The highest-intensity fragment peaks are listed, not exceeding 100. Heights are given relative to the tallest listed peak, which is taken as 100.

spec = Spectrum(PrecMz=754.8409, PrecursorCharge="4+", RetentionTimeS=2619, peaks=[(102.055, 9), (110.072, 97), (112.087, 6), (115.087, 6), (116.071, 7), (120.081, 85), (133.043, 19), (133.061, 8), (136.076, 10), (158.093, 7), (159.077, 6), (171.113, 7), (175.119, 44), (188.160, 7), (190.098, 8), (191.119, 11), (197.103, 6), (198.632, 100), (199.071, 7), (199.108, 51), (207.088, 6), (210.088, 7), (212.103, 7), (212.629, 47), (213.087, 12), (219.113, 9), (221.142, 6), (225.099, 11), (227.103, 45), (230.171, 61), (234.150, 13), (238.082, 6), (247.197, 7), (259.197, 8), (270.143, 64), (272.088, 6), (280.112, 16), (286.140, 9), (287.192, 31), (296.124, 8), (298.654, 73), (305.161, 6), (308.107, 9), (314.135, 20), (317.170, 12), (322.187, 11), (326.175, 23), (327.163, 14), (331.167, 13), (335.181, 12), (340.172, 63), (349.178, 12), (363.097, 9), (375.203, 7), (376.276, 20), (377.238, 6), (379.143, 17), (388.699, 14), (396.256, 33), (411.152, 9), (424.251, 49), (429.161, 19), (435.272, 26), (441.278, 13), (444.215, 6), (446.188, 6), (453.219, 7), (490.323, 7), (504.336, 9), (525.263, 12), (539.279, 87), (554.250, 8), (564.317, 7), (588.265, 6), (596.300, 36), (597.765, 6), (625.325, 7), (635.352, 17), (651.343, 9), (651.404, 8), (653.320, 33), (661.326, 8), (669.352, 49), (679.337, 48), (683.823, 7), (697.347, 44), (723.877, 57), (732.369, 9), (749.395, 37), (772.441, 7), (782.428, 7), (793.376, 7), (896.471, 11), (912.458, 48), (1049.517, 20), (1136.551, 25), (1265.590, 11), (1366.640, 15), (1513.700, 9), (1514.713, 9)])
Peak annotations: 175.12 -> y1 | 322.19 -> y2 | 435.27 -> y3 | 564.32 -> y4 | 635.35 -> y5 | 749.40 -> y6 | 375.20 -> y6^2 | 912.46 -> y7 | 1049.52 -> y8 | 525.26 -> y8^2 | 1136.55 -> y9 | 1265.59 -> y10 | 1366.64 -> y11 | 683.82 -> y11^2 | 1513.70 -> y12 | 287.19 -> b1 | 424.25 -> b2 | 212.63 -> b2^2 | 539.28 -> b3 | 270.14 -> b3^2 | 596.30 -> b4 | 298.65 -> b4^2 | 697.35 -> b5 | 349.18 -> b5^2 | 158.09 -> y1-17 | 305.16 -> y2-17 | 732.37 -> y6-17 | 679.34 -> b5-18 | 340.17 -> b5-18^2 | 388.70 -> b6-18^2 | 453.22 -> b7-18^2 | 554.25 -> b9-18^2 | 259.20 -> a1 | 396.26 -> a2 | 669.35 -> a5 | 159.08 -> int(GT) | 171.11 -> int(TP-28) | 191.12 -> int(FA-28) | 197.10 -> int(SH-28) | 199.11 -> int(TP) | 207.09 -> int(SH-18) | 219.11 -> int(FA) | 225.10 -> int(SH) | 227.10 -> int(PE) | 280.11 -> int(C[Carbamidomethyl]F-28) | 296.12 -> int(PES-18) | 308.11 -> int(C[Carbamidomethyl]F) | 314.14 -> int(PES) | 363.10 -> int(SDC[Carbamidomethyl]) | 379.14 -> int(C[Carbamidomethyl]FA) | 429.16 -> int(PESD) | 102.06 -> E immonium | 110.07 -> H immonium | 112.09 -> R-17 immonium | 120.08 -> F immonium | 133.04 -> C(cam) immonium | 136.08 -> Y immonium | 230.17 -> cleaved tag | 1514.71 -> y12 iso1
Best match: [TMT6plex]-GHDGTPESDC[Carbamidomethyl]FAFTESHYNAELFR (99%)
Elemental formula: C129[13C]4H187N34[15N]O44S
Calculated mass: 3015.3296 Da
Error: +1.6 ppm
Share of listed intensity explained: 74%
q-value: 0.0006
Protein match: Rab GTPase-activating protein 1 (Rabgap1, A2AWA9)
Residues: 216-239
Observed mass: 3015.334 Da
Order not shown by the fragments: P6-A12

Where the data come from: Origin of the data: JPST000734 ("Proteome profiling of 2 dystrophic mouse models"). Sample organism: Mus musculus. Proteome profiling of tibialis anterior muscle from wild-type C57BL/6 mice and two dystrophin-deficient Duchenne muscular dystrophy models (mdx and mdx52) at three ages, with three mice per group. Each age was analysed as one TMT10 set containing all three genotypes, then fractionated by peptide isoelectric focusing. The sample: strain: C57BL/6 background; material: tibialis anterior muscle; health: mixed: healthy and Duchenne muscular dystrophy models; time: 80 weeks of age; multiplexed genotypes: wild type, mdx, mdx52 (3 mice each); fraction: IEF fraction 44. enzyme=trypsin. Acquired on Q Exactive with HCD.